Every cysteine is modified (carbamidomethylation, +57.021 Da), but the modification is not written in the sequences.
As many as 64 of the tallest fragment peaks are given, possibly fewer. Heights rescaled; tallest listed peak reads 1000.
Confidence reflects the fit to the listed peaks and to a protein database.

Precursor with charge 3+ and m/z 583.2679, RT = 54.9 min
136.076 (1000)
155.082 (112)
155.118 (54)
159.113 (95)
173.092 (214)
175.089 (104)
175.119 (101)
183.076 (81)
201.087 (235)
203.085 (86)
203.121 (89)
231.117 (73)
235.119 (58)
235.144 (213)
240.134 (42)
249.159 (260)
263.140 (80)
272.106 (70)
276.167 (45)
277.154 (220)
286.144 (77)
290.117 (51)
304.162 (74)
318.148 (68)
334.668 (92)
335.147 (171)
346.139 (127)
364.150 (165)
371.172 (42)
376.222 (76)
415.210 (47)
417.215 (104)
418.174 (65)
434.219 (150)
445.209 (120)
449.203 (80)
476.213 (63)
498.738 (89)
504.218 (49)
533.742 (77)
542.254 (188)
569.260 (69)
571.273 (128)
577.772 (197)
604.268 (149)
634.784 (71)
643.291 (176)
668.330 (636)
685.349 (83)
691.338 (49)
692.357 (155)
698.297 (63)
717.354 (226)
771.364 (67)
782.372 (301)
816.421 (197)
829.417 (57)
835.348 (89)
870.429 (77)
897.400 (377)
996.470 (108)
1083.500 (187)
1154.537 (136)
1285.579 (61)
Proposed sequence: EAYVMASVDNPHVCR (0.99)
Mods: only the fixed ones
Chemical formula: C73H114N22O24S2
Calculated mass: 1746.7818 Da
Mass error: +0.1 ppm
Protein: Epidermal growth factor receptor (EGFR, P00533)
Precursor neutral mass: 1746.782 Da
Order not fixed by the main ion series: E1-A2
Peak identities:
136.076 (1000) immonium Y
155.082 (112) ?
155.118 (54) ?
159.113 (95) ?
173.092 (214) a2
175.089 (104) internal MA-CO
175.119 (101) y1
183.076 (81) b2-H2O
201.087 (235) b2
203.085 (86) internal MA
203.121 (89) internal VM-CO
231.117 (73) internal VM
235.119 (58) internal PH
235.144 (213) internal YV-CO
240.134 (42) ?
249.159 (260) ?
263.140 (80) internal YV
272.106 (70) internal MAS-H2O
276.167 (45) ?
277.154 (220) ?
286.144 (77) y4++
290.117 (51) internal MAS
304.162 (74) ?
318.148 (68) ?
334.668 (92) y5++
335.147 (171) y2
346.139 (127) b3-H2O
364.150 (165) b3
371.172 (42) ?
376.222 (76) ?
415.210 (47) ?
417.215 (104) ?
418.174 (65) ?
434.219 (150) y3
445.209 (120) b4-H2O
449.203 (80) y7++
476.213 (63) ?
498.738 (89) y8++
504.218 (49) ?
533.742 (77) y9-NH3++
542.254 (188) y9++
569.260 (69) y10-NH3++
571.273 (128) y4
577.772 (197) y10++
604.268 (149) ?
634.784 (71) y11-NH3++
643.291 (176) y11++
668.330 (636) y5
685.349 (83) ?
691.338 (49) ?
692.357 (155) ?
698.297 (63) ?
717.354 (226) ?
771.364 (67) ?
782.372 (301) y6
816.421 (197) ?
829.417 (57) ?
835.348 (89) ?
870.429 (77) ?
897.400 (377) y7
996.470 (108) y8
1083.500 (187) y9
1154.537 (136) y10
1285.579 (61) y11

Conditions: The sample was obtained from Homo sapiens. Recorded for this sample: material: cells; genotype: EGFR S1039A; extract: EGFR immunoprecipitate; method: AP-MS, Q Exactive. These are HCD spectra.